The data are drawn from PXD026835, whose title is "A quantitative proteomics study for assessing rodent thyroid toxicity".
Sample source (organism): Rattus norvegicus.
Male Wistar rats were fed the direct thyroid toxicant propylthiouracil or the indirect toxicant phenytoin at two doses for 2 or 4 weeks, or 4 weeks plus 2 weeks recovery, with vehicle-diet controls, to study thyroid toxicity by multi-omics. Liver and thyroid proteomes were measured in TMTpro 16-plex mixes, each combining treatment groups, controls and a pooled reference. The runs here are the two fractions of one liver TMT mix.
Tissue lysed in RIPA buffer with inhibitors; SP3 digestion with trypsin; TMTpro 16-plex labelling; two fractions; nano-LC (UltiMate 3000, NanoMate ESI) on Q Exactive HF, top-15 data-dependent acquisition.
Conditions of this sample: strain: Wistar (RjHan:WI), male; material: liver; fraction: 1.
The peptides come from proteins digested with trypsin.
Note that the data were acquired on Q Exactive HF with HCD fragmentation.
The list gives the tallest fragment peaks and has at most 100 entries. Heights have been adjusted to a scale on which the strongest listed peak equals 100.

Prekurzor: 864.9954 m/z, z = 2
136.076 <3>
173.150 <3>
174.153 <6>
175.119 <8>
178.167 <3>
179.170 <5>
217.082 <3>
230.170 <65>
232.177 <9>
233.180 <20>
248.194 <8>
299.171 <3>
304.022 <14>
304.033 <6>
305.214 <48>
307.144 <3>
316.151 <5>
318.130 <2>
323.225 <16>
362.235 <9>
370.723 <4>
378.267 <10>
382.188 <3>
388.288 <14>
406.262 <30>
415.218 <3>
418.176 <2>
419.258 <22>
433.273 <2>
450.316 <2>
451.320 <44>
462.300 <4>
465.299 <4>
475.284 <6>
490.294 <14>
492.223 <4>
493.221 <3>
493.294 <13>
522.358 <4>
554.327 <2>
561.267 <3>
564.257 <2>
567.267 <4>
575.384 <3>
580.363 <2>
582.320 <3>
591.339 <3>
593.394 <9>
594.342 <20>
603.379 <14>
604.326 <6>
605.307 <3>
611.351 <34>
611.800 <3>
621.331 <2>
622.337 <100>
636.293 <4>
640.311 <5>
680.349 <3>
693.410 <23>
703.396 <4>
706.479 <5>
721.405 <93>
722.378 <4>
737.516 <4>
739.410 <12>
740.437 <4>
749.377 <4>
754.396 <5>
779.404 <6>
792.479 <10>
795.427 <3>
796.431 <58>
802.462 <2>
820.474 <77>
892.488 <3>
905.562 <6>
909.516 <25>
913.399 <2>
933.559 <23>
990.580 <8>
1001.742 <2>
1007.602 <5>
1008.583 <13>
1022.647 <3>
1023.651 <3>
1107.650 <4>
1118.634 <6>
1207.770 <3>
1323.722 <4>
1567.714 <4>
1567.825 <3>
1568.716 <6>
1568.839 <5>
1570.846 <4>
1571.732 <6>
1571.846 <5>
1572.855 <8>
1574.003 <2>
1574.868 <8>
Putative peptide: [TMTpro]-TSEVVIGQC[Carbamidomethyl]K[TMTpro] [99%]
Mods: a TMTpro tag on the N-terminus, carbamidomethylation on C9 and a TMTpro tag on K10
Calculated monoisotopic mass: 1727.9737 Da
Mass error: +1.5 ppm
Protein: Histidine-rich glycoprotein (Hrg, Q99PS8)
Location: 95-104
Species: Rattus norvegicus
Neutral mass: 1727.976 Da
Peak assignments:
ion	m/z
y1	451.320
y2	611.351
y3	739.410
y4	796.431
y5	909.516
y6	1008.583
y7	1107.650
y7 2+	554.327
y9	1323.722
b1	406.262
b2	493.294
b3	622.337
b4	721.405
b5	820.474
b6	933.559
b7	990.580
b8	1118.634
y3-NH3	722.378
y4-NH3	779.404
y5-NH3	892.488
b2-H2O	475.284
b3-H2O	604.326
b4-H2O	703.396
b5-H2O	802.462
a1	378.267
a2	465.299
a3	594.342
a4	693.410
a5	792.479
a6	905.562
SE internal	217.082
IGQ internal	299.171
SEV internal	316.151
SEVV internal	415.218
whole tag	305.214